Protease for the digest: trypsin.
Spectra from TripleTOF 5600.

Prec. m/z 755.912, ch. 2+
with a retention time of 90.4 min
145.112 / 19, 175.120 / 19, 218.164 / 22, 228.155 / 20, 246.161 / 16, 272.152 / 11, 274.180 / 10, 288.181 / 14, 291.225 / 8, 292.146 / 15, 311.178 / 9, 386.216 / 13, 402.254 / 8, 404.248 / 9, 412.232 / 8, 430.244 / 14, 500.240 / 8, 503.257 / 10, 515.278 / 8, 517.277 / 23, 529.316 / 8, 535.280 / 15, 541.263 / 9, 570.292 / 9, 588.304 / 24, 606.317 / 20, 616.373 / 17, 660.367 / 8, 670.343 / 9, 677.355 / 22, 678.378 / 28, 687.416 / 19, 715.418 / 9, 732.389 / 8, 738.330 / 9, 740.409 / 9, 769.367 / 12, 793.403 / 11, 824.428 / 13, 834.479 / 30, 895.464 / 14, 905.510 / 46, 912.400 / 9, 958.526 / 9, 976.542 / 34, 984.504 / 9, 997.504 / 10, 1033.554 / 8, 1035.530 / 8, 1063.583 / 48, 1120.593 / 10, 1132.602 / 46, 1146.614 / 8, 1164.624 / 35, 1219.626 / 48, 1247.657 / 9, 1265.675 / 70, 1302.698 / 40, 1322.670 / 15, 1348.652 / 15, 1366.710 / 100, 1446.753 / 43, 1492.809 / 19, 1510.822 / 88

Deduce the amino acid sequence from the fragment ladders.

The precursor m/z of 755.912 at charge 2+ translates to a neutral mass of 1509.809 Da.

Stepping through the y ions from the C-terminus, beginning from water plus a proton (19.018):
y1 175.120: +156.102 = R
y ion 616.373: +441.253 = an open gap
y ion 687.416: +71.043 = A
y ion 834.479: +147.063 = F
y ion 905.510: +71.031 = A
y ion 976.542: +71.032 = A
y ion 1063.583: +87.041 = S
y ion 1164.624: +101.041 = T
y ion 1265.675: +101.051 = T
Subtract the last y ion from the whole peptide (MH+): 245.14 = T with the terminal +144.10

The b ions, taken from the N-terminus, build up from a proton (1.007):
b1 246.161: +245.154 = T with the terminal +144.10
b ion 535.280: +289.119 = an open gap
b ion 606.317: +71.037 = A
b ion 677.355: +71.038 = A
b ion 824.428: +147.073 = F
b ion 895.464: +71.036 = A

Partial sequence: (+144.10)-TTTSAAFA[441.253]R.

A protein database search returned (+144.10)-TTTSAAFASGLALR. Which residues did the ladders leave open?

Gap 441.253 -> SGLAL (441.259)
Peptide mass: 1509.827 Da (calculated).

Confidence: almost certain, 99%
Matched peaks:
ion	m/z
precursor	1510.822
y13	1265.675
y11	1063.583
y9	905.510
y12	1164.624
y10	976.542
y8	834.479
b5-H2O	588.304
b4-H2O	517.277
b6	677.355
a1	218.164
b5	606.317
y7	687.416
y1	175.120
y6	616.373
b1	246.161
b4	535.280
b3-H2O	430.244
b8	895.464
b7	824.428
y10-H2O	958.526
y13-H2O	1247.657
y12-H2O	1146.614